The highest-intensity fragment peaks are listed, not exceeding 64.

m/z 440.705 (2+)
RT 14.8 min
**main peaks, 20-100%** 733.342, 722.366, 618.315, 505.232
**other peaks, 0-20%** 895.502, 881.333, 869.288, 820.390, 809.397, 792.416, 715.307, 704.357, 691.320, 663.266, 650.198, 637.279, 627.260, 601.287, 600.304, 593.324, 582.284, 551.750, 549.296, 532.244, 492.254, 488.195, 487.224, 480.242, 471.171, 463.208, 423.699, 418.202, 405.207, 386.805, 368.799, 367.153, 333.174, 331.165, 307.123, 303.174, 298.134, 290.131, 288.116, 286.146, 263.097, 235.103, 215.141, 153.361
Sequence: FDISDQR - 99%
Modifications: none
Elemental formula: C37H57N11O14
Intensity explained: 70%
Bonds covered: 5 of 6
Peak labels: 235.103 is a2 | 263.097 is b2 | 286.146 is y2-NH3 | 303.174 is y2 | 418.202 is y3 | 487.224 is y4-H2O | 505.232 is y4 | 600.304 is y5-H2O | 601.287 is y5-NH3 | 618.315 is y5 | 733.342 is y6

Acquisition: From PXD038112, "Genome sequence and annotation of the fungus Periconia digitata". Source species: Periconia digitata. The proteins underwent trypsin digestion. Which instrument? timsTOF Pro.